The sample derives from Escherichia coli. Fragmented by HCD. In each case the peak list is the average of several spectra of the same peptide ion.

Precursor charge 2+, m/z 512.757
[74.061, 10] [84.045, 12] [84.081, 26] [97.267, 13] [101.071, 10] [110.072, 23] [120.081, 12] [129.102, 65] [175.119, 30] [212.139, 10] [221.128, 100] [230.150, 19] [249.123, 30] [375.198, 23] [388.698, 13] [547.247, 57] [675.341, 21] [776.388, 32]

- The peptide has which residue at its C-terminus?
  Arginine, R.

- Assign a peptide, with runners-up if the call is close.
  TFTKGDAER
Assignment confidence: near certain

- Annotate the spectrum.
  - 74.061: a1
- 84.045: Imm-E-18
- 84.081: Imm-K-17
- 120.081: Imm-F
- 175.119: y1
- 212.139: internal-TK-18
- 221.128: a2
- 230.150: internal-TK
- 249.123: b2
- 375.198: y3
- 388.698: y7(2+)
- 547.247: y5
- 675.341: y6
- 776.388: y7

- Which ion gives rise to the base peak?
  At m/z 221.128 the ion is a2, which denotes the first 2 residues (TF), charge 1+, minus CO.

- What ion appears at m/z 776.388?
  m/z 776.388 represents y7, namely the last 7 residues (TKGDAER), charge 1+.

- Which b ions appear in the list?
  b2.